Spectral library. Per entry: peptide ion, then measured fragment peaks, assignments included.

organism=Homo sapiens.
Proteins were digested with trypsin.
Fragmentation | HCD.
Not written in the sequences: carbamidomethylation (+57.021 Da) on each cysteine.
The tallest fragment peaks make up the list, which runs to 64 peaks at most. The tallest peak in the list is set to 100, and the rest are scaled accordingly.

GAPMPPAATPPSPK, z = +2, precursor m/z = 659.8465
101.0715 2 a2+
110.0721 7
115.0873 5
120.0810 6
126.0916 3
129.1029 7 y1-H2O+
130.0869 3 y1-NH3+
136.0762 13
147.1131 7 y1+
153.1024 4
172.0722 3
175.1193 11
185.1652 4
199.1811 6
201.1059 7 int(PM-CO)
201.1243 3
211.0105 3
213.1606 7
226.1188 21 b3+
227.1758 3
229.0992 9 int(PM)
237.1225 8
244.1662 4 y2+
249.1601 6
260.1974 3
263.1084 3
265.1189 11
275.1246 4
277.1548 6
281.1616 9
296.1973 5
302.0010 4
314.2072 6
318.1816 2
329.1647 3
345.1451 4
346.1489 4
399.1325 3
433.2426 10 y9++
443.2610 3
457.2083 9
460.2675 3
472.7663 6 y10-H2O++
481.7698 100 y10++
522.2552 5
525.3035 11 y5+
543.3138 4
544.3180 14
545.3132 3
569.3310 5
617.8575 6
626.3504 2 y6+
631.3236 3
641.3139 5
642.2759 9
643.2938 3
651.3219 2
865.4767 12 y9+
930.4192 7
936.4089 2
962.5336 46 y10+
1043.5011 12
1090.4990 2
1091.5195 5
ID confidence: 99%

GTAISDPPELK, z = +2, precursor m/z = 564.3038
110.0720 6
113.0714 3
120.0812 10
127.0505 3
129.1026 10 y1-H2O+
130.0868 3 y1-NH3+
131.0821 5 a2+
136.0760 9
141.0662 10 b2-H2O+
147.1134 4 y1+
157.1341 12 int(AI-CO)
159.0769 4 b2+
166.0619 4
167.0818 6
172.0713 4
175.1191 5
185.1282 4 int(AI)
193.0975 9
203.8520 4
204.1344 8
207.1135 3
212.1032 37 b3-H2O+
221.0916 3
230.1140 11 b3+
234.1238 5
236.1384 4
251.1504 10
260.1965 3 y2+
283.1444 6
297.1924 3
299.1358 3
301.1878 4
315.2037 6
319.1611 8
324.1557 5 int(PPE)
371.1371 3
375.2019 4
420.2108 7
437.2420 2 int(PPEL)
455.2522 6
476.2510 3
484.2204 3
486.2923 7 y4+
507.2471 5
536.2965 5
575.2825 2
577.2950 7
583.3479 100 y5+
662.3266 15
674.3495 3
676.3648 5
696.3611 7
703.3295 3
777.3512 3
785.4052 17 y7+
799.4733 5
816.4130 3
823.4330 3
843.4307 3
876.4213 5
898.4883 6 y8+
908.4456 3
910.4658 3
969.5194 4 y9+
ID confidence: 99%

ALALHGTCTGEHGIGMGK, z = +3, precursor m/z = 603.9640
110.0720 84 H immonium
120.0811 10
129.1029 51 y1-H2O+
130.0867 25 y1-NH3+
136.0758 9
147.1131 32 y1+
157.1340 76 a2+
175.1192 16
185.1289 77 b2+
186.1250 11 y2-H2O+
195.0880 20 int(HG)
203.5981 16
204.1348 37 y2+
211.1440 10
219.1494 13
251.1501 15 int(LH)
256.1656 94 b3+
263.1067 17
322.1865 11 int(ALH)
335.1764 10 y3+
341.2550 9
350.1841 33 y7++
376.1938 37
392.1957 34 y4+
478.3178 16 a5+
481.2154 52
506.3090 17 b5+
518.9090 15 y15+++
519.2426 16 y15+++ isotope
542.5904 34 y16+++
554.2365 12
562.3022 44 y6+
573.7538 13 y11++
580.2834 12 y17+++
581.2944 9
586.2978 10
587.2698 12
595.2936 13
597.9579 14 p-H2O+++
624.2762 9 y12++
624.7855 10 b12++
643.7816 13 y13-H2O++
648.2673 9
652.7900 47 y13++
653.2967 48 b13++
699.3625 24 y7+
709.8453 8 b14++
712.3179 29 y14-H2O++
721.3197 100 y14++
738.3633 24 b15++
738.8558 15
743.2739 8
777.8688 14 y15++
778.3600 11
804.3845 13 y16-H2O++
804.8680 9 y16-NH3++
813.3801 36 y16++
832.3968 14 b17++
885.4187 16 y9+
960.4574 10
986.4631 8 y10+
1111.5238 14 b11+
1304.5758 14 y13+
1305.5594 10
ID confidence: 99%